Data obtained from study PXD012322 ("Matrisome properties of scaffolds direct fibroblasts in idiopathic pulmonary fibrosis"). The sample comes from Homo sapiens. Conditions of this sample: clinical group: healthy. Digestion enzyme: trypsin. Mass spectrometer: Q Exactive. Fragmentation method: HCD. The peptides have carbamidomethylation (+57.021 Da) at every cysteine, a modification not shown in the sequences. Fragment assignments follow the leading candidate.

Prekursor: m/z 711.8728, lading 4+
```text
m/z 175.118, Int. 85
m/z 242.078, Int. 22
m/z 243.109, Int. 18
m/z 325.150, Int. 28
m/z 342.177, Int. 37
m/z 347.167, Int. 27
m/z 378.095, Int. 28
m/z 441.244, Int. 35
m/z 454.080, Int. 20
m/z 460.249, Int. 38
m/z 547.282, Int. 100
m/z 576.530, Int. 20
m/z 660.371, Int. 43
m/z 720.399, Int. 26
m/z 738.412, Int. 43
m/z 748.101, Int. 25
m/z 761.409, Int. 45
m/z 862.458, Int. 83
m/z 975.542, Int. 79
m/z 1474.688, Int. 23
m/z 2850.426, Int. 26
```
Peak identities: 175.118 = y1; 243.109 = b2; 325.150 = b3-NH3; 342.177 = b3; 347.167 = y3; 378.095 = internal-DM[+15.9949]D; 441.244 = b4; 460.249 = y4; 547.282 = y5; 660.371 = y6; 720.399 = b7-H2O; 738.412 = b7; 761.409 = y7; 862.458 = y8; 975.542 = y9
Leading candidate: QNVVPTVLALGSDVDM[+15.9949]DVLTTLSLGDR (confidence 90%)
Chemical formula: C121H206N32O44S
Calculated mass: 2843.4586 Da
Precursor error: +1.2 ppm
Matched intensity: 84%
Protein match: Collagen alpha-2(VI) chain (COL6A2, P12110)
Position in protein: 967-993
Protein's organism: Homo sapiens
Residues whose order the peaks leave open: Q1-N2, P5-V7, L8-V18, G25-D26